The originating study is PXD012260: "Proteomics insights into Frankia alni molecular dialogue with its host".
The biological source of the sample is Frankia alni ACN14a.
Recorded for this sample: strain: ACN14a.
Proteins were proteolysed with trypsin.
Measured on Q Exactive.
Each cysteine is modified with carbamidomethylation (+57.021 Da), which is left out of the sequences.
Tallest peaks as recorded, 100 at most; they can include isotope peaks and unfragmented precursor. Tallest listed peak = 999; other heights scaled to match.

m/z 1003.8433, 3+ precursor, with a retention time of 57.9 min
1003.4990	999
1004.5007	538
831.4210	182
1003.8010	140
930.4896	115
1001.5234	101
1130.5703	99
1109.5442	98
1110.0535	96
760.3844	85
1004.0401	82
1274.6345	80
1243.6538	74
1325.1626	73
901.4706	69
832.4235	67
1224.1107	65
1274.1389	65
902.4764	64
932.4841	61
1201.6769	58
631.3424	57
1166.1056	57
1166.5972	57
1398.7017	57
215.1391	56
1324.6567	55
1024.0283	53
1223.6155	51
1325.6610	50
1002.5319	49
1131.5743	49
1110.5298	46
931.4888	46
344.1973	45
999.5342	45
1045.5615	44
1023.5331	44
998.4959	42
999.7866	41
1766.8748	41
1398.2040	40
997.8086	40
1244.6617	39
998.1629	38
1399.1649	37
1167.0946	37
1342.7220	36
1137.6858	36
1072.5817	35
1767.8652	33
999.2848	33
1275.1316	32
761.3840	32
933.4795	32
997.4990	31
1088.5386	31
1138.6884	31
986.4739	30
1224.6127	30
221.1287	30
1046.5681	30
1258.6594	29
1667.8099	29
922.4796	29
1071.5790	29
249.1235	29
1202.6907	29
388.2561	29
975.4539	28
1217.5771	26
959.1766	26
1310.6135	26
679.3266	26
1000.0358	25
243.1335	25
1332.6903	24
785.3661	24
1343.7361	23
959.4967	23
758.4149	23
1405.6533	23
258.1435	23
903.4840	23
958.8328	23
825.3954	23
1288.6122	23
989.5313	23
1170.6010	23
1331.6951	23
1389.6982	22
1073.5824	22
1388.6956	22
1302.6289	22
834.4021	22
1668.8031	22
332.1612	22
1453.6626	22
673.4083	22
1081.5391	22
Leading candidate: LTFTTDLGDFADRDVVIEAVAENEQLK
Conf.: confident, 99%
Could also be: none
Molecular formula: C132H209N33O47; Calculated monoisotopic mass: 3008.4979 Da; Error: +3.4 ppm; Share of listed intensity explained: 44%; Bond coverage: 16 of 26; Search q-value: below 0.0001; Organism: Frankia alni; Precursor neutral mass: 3008.508 Da
Fragment ions:
388.2561 y3
631.3424 y5
760.3844 y6
831.4210 y7
930.4896 y8
1001.5234 y9
1130.5703 y10
1243.6538 y11
1342.7220 y12
1023.5331 y18++
1109.5442 y20++
1166.1056 y21++
1223.6155 y22++
1274.1389 y23++
1324.6567 y24++
1398.2040 y25++
215.1391 b2
679.3266 b6
1667.8099 b15
834.4021 b15++
1766.8748 b16
344.1973 b3-H2O
825.3954 b15-H2O++
998.1629 parent-NH3+++
221.1287 int TF-CO
243.1335 int IE
249.1235 int TF
761.3840 y6 isotope
832.4235 y7 isotope
931.4888 y8 isotope
998.4959 parent-NH3+++ isotope
1002.5319 y9 isotope
1024.0283 y18++ isotope
1110.0535 y20++ isotope
1131.5743 y10 isotope
1166.5972 y21++ isotope
1167.0946 y21++ 2nd isotope
1224.1107 y22++ isotope
1224.6127 y22++ 2nd isotope
1244.6617 y11 isotope
1274.6345 y23++ isotope
1275.1316 y23++ 2nd isotope
1325.1626 y24++ isotope
1325.6610 y24++ 2nd isotope
1343.7361 y12 isotope
1398.7017 y25++ isotope
1668.8031 b15 isotope
1767.8652 b16 isotope